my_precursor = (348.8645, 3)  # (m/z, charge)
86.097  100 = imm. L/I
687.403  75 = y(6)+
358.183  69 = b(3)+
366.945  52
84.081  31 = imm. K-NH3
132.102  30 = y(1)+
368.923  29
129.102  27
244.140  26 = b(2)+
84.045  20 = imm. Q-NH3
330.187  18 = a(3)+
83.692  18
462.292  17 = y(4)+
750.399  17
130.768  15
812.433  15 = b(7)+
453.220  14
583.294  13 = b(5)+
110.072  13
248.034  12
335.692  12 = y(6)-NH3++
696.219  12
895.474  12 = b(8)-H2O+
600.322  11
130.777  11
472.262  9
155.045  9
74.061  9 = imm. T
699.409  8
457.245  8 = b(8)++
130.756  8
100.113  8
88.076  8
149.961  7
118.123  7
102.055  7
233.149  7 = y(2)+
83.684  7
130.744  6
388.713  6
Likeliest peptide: SRNPQKTTL (99%)
Chemical formula: C43H77N15O15; Cleavages seen: 5 of 8; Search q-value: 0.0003; Source protein: Metalloreductase STEAP4 (STEAP4, Q687X5); Observed mass: 1043.572 Da; Order taken from the database: S1-R2, P4-Q5, K6-T7

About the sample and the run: Taxonomy: Homo sapiens. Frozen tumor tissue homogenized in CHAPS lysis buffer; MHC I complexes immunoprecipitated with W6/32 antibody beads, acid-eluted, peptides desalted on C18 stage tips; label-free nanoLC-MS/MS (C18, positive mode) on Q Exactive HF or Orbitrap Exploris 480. The sample: material: lung tumor tissue; clinical group: non-small cell lung carcinoma; extract: MHC class I immunoprecipitation (W6/32), eluted peptides. The peptides were not produced by a protease digestion step.